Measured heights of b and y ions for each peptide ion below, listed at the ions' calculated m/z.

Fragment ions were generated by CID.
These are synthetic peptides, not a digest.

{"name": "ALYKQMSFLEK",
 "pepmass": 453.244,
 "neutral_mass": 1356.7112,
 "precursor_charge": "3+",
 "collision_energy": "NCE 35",
 "peaks": {"185.1284": [12.0, "b2"], "312.1736": [1.0, "y5^2"], "368.1965": [2.0, "b6^2"], "389.2395": [5.0, "y3"], "411.7126": [4.0, "b7^2"], "476.2867": [1.0, "b4"], "505.7706": [5.0, "y8^2"], "536.3079": [7.0, "y4"], "587.3022": [100.0, "y9^2"], "604.3453": [2.0, "b5"], "623.3399": [6.0, "y5"], "643.8443": [4.0, "y10^2"], "735.3858": [1.0, "b6"]}}

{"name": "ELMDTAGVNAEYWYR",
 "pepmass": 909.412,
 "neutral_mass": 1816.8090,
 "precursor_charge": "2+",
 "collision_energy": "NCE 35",
 "peaks": {"338.1823": [8.0, "y2"], "489.2014": [2.0, "b4"], "524.2616": [25.0, "y3"], "579.2723": [2.0, "y9^2"], "590.2490": [4.0, "b5"], "614.7909": [2.0, "y10^2"], "661.2861": [12.0, "b6"], "665.3148": [3.0, "y11^2"], "687.3250": [35.0, "y4"], "718.3076": [6.0, "b7"], "722.8282": [2.0, "y12^2"], "788.3484": [14.0, "y13^2"], "816.3675": [21.0, "y5"], "817.3760": [38.0, "b8"], "844.8905": [4.0, "y14^2"], "887.4046": [26.0, "y6"], "931.4189": [3.0, "b9"], "1001.4476": [100.0, "y7"], "1002.4561": [43.0, "b10"], "1100.5160": [16.0, "y8"], "1131.4987": [12.0, "b11"], "1157.5375": [72.0, "y9"], "1228.5746": [26.0, "y10"], "1294.5620": [8.0, "b12"], "1329.6222": [8.0, "y11"], "1444.6492": [9.0, "y12"], "1480.6414": [5.0, "b13"], "1575.6897": [1.0, "y13"], "1643.7046": [5.0, "b14"]}}

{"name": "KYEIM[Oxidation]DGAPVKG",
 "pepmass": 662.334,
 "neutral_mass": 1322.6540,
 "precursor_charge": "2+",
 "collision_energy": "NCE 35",
 "peaks": {"204.1343": [8.0, "y2"], "292.1656": [3.0, "b2"], "400.2554": [27.0, "y4"], "421.2082": [5.0, "b3"], "452.2339": [1.0, "y9^2"], "462.7102": [2.0, "b8^2"], "471.2926": [2.0, "y5"], "511.2366": [5.0, "b9^2"], "528.3140": [41.0, "y6"], "534.2922": [8.0, "b4"], "560.7708": [4.0, "b10^2"], "598.2868": [100.0, "y11^2"], "624.8183": [20.0, "b11^2"], "643.3409": [8.0, "y7"], "681.3276": [3.0, "b5"], "790.3763": [12.0, "y8"], "796.3546": [40.0, "b6"], "853.3760": [3.0, "b7"], "903.4604": [13.0, "y9"], "924.4131": [51.0, "b8"], "1021.4659": [2.0, "b9"], "1032.5031": [19.0, "y10"], "1120.5343": [69.0, "b10"], "1195.5664": [29.0, "y11"]}}

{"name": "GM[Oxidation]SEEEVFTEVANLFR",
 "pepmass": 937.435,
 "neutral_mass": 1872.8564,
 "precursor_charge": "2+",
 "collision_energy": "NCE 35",
 "peaks": {"292.0962": [2.5, "b3"], "322.1874": [30.0, "y2"], "421.1388": [5.0, "b4"], "435.2714": [26.2, "y3"], "475.2587": [5.0, "y8^2"], "548.7929": [27.5, "y9^2"], "549.3143": [53.8, "y4"], "550.1813": [17.5, "b5"], "598.3271": [7.5, "y10^2"], "620.3515": [62.5, "y5"], "679.2239": [11.2, "b6"], "719.4199": [51.3, "y6"], "727.3698": [8.8, "y12^2"], "778.2924": [47.5, "b7"], "791.8910": [7.5, "y13^2"], "835.4070": [6.2, "y14^2"], "848.4625": [70.0, "y7"], "908.9247": [20.0, "y15^2"], "925.3608": [31.2, "b8"], "949.5101": [52.5, "y8"], "1026.4084": [13.7, "b9"], "1096.5786": [100.0, "y9"], "1155.4510": [13.7, "b10"], "1195.6470": [31.2, "y10"], "1254.5194": [28.8, "b11"], "1324.6896": [12.5, "y11"], "1325.5565": [45.0, "b12"], "1439.5995": [15.0, "b13"], "1453.7322": [12.5, "y12"], "1552.6836": [22.5, "b14"], "1582.7748": [10.0, "y13"], "1669.8068": [2.5, "y14"], "1699.7520": [11.2, "b15"]}}

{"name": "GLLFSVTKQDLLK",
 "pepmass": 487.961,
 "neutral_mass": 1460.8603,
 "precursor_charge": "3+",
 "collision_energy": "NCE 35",
 "peaks": {"171.1128": [4.0, "b2"], "284.1969": [2.0, "b3"], "431.2653": [6.0, "b4"], "472.7924": [1.0, "y8^2"], "516.3084": [3.0, "y9^2"], "589.8426": [24.0, "y10^2"], "646.3846": [100.0, "y11^2"]}}

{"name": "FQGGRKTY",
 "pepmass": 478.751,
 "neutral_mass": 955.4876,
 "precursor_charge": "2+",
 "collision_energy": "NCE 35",
 "peaks": {"182.0812": [8.0, "y1"], "276.1343": [23.0, "b2"], "283.1288": [6.0, "y2"], "333.1557": [3.0, "b3"], "337.6903": [3.0, "b6^2"], "341.1876": [5.0, "y6^2"], "388.2141": [65.0, "b7^2"], "390.1772": [2.0, "b4"], "405.2169": [19.0, "y7^2"], "411.2238": [5.0, "y3"], "546.2783": [3.0, "b5"], "567.3250": [2.0, "y4"], "624.3464": [6.0, "y5"], "674.3733": [18.0, "b6"], "681.3679": [100.0, "y6"], "775.4210": [2.0, "b7"], "809.4265": [2.0, "y7"]}}

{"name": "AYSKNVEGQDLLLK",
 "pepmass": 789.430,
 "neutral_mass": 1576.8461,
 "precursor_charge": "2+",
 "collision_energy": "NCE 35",
 "peaks": {"235.1077": [3.0, "b2"], "260.1969": [9.0, "y2"], "322.1397": [5.0, "b3"], "373.2809": [12.0, "y3"], "425.2087": [2.0, "b8^2"], "450.2347": [5.0, "b4"], "486.3650": [34.0, "y4"], "546.7515": [8.0, "b10^2"], "564.2776": [18.0, "b5"], "564.8166": [5.0, "y10^2"], "601.3920": [14.0, "y5"], "603.2935": [4.0, "b11^2"], "628.8641": [29.0, "y11^2"], "659.8355": [3.0, "b12^2"], "663.3461": [31.0, "b6"], "672.3801": [55.0, "y12^2"], "716.3776": [3.0, "b13^2"], "729.4505": [8.0, "y6"], "753.9117": [10.0, "y13^2"], "792.3887": [2.0, "b7"], "849.4101": [3.0, "b8"], "915.5146": [73.0, "y8"], "977.4687": [10.0, "b9"], "1014.5830": [49.0, "y9"], "1092.4956": [26.0, "b10"], "1128.6259": [100.0, "y10"], "1205.5797": [9.0, "b11"], "1256.7208": [6.0, "y11"], "1318.6637": [18.0, "b12"], "1343.7529": [9.0, "y12"], "1431.7478": [19.0, "b13"]}}

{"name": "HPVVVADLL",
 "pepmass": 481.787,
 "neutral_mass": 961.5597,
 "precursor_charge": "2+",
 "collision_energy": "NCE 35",
 "peaks": {"245.1860": [6.0, "y2"], "360.2129": [10.0, "y3"], "416.2398": [100.0, "b8^2"], "431.2500": [3.0, "y4"], "433.2558": [4.0, "b4"], "530.3184": [3.0, "y5"], "532.3242": [12.0, "b5"], "603.3613": [6.0, "b6"], "718.3882": [43.0, "b7"], "831.4723": [55.0, "b8"]}}

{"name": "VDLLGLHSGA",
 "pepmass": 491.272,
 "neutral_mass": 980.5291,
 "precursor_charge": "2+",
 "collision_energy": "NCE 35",
 "peaks": {"215.1026": [17.0, "b2"], "234.1084": [4.0, "y3"], "328.1867": [37.0, "b3"], "371.1674": [31.0, "y4"], "374.7213": [2.0, "b7^2"], "384.2242": [15.0, "y8^2"], "418.2372": [2.0, "b8^2"], "441.2708": [33.0, "b4"], "446.7480": [11.0, "b9^2"], "484.2514": [12.0, "y5"], "498.2922": [2.0, "b5"], "541.2729": [100.0, "y6"], "611.3763": [16.0, "b6"], "654.3569": [36.0, "y7"], "748.4352": [8.0, "b7"], "767.4410": [37.0, "y8"], "835.4672": [2.0, "b8"], "882.4680": [6.0, "y9"], "892.4887": [2.0, "b9"]}}